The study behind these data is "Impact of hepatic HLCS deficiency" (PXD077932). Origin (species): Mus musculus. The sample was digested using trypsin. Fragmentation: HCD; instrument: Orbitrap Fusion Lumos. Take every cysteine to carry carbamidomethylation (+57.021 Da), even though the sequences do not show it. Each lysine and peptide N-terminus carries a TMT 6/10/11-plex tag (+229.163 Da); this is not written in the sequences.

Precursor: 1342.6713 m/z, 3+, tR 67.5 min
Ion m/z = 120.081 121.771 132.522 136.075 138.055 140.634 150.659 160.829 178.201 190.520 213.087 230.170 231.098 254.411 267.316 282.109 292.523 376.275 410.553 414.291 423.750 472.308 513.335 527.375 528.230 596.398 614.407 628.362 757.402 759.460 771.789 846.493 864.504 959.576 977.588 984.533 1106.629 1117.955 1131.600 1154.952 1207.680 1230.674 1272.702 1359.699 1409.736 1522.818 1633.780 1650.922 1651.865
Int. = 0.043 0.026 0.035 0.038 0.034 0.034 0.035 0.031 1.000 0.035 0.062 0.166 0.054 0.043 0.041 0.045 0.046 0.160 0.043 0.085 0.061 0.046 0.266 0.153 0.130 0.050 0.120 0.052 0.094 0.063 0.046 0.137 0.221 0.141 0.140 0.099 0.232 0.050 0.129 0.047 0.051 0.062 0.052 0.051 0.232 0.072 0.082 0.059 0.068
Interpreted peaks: 120.081 [imm(F)] | 136.075 [imm(Y)] | 213.087 [PD internal] | 230.170 [whole tag] | 231.098 [ET internal] | 376.275 [y1+] | 414.291 [b2+] | 513.335 [y2+] | 527.375 [b3+] | 528.230 [PDSID internal] | 596.398 [b4-H2O+] | 614.407 [b4+] | 628.362 [y3+] | 757.402 [y4+] | 759.460 [b5-H2O+] | 846.493 [b6-H2O+] | 864.504 [b6+] | 959.576 [b7-H2O+] | 977.588 [b7+] | 984.533 [y6+] | 1106.629 [b8+] | 1131.600 [y7+] | 1207.680 [b9+] | 1230.674 [y8+] | 1359.699 [y9+] | 1409.736 [b11+] | 1522.818 [b12+] | 1633.780 [y11+] | 1651.865 [b13+]
Best hit: ALLSYSIETSDLETPDSIDINCEVFNIEDHK
Match probability: 99%
Molecular formula: C170[13C]8H279N39[15N]2O62S; Explained intensity: 64%; Bond coverage: 19 of 30; From protein: Histidine-rich glycoprotein (Hrg, Q9ESB3); Position in protein: 218-248; Taxon: Mus musculus